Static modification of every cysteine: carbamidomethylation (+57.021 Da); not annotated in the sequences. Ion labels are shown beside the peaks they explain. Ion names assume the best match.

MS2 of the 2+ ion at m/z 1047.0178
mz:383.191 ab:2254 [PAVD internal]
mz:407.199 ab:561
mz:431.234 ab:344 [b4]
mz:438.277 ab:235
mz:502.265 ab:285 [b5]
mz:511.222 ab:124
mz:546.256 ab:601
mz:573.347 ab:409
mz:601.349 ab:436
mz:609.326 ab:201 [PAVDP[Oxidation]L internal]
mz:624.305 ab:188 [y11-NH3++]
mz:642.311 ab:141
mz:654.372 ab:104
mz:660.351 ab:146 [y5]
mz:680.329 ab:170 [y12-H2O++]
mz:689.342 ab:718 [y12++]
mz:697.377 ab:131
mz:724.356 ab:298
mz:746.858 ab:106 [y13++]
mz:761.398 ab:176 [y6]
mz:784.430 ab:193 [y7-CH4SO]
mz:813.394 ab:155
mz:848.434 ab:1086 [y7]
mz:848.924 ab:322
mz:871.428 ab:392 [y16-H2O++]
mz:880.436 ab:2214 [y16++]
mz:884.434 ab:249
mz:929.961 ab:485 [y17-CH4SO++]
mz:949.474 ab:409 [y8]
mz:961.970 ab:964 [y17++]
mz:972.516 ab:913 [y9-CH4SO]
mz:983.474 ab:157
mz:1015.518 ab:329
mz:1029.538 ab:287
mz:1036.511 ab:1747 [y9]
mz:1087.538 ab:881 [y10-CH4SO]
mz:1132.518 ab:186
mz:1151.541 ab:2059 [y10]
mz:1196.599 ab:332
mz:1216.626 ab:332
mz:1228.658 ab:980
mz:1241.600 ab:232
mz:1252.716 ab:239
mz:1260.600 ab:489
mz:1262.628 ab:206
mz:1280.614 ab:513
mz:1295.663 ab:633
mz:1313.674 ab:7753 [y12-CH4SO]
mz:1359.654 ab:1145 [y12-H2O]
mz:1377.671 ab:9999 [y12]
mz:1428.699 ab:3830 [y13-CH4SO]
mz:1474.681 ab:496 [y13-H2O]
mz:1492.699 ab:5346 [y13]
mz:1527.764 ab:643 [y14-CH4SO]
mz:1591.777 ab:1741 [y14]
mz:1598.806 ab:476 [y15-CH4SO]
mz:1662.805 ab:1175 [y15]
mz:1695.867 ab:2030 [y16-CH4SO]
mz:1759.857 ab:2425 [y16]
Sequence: GIYPAVDP[Oxidation]LDSTSTM[Oxidation]LQPR - weak, 55%
Neutral mass: 2092.021 Da

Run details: Sample source (organism): Arabidopsis thaliana. Experimental condition: strain: Col-0; time: 2.5 weeks growth; medium: soil, 16 hour photoperiod. The digestion used trypsin. Measured on Q Exactive.